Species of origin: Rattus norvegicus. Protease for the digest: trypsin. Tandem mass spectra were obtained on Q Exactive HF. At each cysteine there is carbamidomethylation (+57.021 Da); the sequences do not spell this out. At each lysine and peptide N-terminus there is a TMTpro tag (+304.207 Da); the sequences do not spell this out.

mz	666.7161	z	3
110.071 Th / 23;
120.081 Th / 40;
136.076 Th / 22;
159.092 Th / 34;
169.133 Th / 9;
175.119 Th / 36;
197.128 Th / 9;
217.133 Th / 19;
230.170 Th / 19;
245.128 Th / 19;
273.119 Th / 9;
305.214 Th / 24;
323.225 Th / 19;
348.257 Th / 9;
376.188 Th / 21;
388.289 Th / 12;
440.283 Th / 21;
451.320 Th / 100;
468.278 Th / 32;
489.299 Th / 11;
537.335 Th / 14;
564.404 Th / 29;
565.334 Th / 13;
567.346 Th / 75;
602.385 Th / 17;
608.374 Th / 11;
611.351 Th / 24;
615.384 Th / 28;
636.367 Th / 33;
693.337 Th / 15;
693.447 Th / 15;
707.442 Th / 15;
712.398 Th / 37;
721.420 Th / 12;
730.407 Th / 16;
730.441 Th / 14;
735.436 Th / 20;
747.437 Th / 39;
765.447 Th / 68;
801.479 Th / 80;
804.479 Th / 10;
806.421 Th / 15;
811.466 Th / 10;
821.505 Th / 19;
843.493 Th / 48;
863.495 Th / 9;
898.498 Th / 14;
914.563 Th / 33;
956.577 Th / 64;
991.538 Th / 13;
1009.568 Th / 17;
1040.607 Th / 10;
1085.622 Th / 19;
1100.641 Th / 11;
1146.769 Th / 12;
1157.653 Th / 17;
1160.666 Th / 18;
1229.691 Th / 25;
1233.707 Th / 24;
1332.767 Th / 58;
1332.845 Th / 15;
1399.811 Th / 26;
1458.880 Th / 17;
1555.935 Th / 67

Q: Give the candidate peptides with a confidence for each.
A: PSLQAIWSVTCK
Assignment confidence: high, 99%

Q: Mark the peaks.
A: 451.32 is y(1) +K; 611.35 is y(2) +C; 712.40 is y(3) +T; 811.47 is y(4) +V; 898.50 is y(5) +S; 489.30 is b(2) +PS; 602.39 is b(3) +L; 730.44 is b(4) +Q; 801.48 is b(5) +A; 914.56 is b(6) +I; 1100.64 is b(7) +W; 159.09 is immonium W; 305.21 is intact tag

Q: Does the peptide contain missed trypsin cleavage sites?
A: It has none.